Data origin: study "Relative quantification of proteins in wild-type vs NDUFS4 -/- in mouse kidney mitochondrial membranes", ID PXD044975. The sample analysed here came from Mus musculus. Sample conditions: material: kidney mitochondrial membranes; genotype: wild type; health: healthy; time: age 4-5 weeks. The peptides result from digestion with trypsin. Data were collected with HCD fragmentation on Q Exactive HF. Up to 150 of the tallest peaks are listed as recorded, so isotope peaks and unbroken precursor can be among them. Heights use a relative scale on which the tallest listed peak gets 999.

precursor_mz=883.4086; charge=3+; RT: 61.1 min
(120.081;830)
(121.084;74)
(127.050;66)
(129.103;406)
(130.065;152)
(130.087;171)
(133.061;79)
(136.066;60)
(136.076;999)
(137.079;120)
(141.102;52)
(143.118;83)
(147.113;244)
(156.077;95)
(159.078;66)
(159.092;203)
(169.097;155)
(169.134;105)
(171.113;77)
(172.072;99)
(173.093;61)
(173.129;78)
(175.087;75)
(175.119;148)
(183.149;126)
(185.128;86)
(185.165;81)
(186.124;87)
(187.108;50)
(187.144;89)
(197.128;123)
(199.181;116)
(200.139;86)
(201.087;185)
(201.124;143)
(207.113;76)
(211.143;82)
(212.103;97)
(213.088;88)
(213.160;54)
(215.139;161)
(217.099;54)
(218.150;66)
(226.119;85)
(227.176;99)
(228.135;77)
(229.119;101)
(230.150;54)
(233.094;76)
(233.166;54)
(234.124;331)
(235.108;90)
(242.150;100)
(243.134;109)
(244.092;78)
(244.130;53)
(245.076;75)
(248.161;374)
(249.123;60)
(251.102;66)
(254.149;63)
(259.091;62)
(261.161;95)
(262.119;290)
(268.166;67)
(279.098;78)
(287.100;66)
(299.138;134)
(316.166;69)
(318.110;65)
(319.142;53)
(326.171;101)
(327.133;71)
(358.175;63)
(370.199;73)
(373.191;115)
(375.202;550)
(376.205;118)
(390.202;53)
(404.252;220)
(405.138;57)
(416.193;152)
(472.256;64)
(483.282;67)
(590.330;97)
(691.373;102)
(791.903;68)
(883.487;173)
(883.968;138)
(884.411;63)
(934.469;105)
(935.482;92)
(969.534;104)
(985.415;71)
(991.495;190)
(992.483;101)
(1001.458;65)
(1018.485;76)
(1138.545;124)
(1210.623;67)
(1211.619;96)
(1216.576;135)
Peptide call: NFLITNDEAYAEEFGNETWGVTK 99%
Molecular formula: C119H170N28O41 | Precursor mass error: -1.5 ppm | Cleavages seen: 11 of 22 | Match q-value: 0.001 | Protein: Calreticulin (Calr, P14211) | Species: Mus musculus | Observed mass: 2647.204 Da | Order not fixed by the main ion series: N1-F2, I4-A9, Y10-E13, N16-E17, G20-V21
Ions assigned:
- Imm-Y, 136.076
- Imm-F, 120.081
- b3, 375.202
- y1-H2O, 129.103
- y2, 248.161
- a2, 234.124
- b2, 262.119
- y1, 147.113
- y4, 404.252
- Imm-W, 159.092
- y9, 991.495
- internal EA, 201.087
- y1-NH3, 130.087
- internal IT, 215.139
- internal VT, 201.124
- y10, 1138.545
- internal IT-H2O, 197.128
- Imm-Y isotope, 137.079
- b3 isotope, 376.205
- internal LI-CO, 199.181
- y8, 934.469
- y6, 691.373
- internal LI, 227.176
- internal GN, 172.072
- y5, 590.330
- internal FL, 261.161
- internal AY, 235.108
- internal IT-CO, 187.144
- internal NE, 244.092
- internal VT-CO, 173.129
- b9, 1018.485
- internal AY-CO, 207.113
- internal DE, 245.076
- Imm-F isotope, 121.084
- b9-NH3, 1001.458
- b3-NH3, 358.175
- internal EE, 259.091
- internal EA-CO, 173.093
- internal FL-CO, 233.166
- y2-H2O, 230.150
- internal FGN, 319.142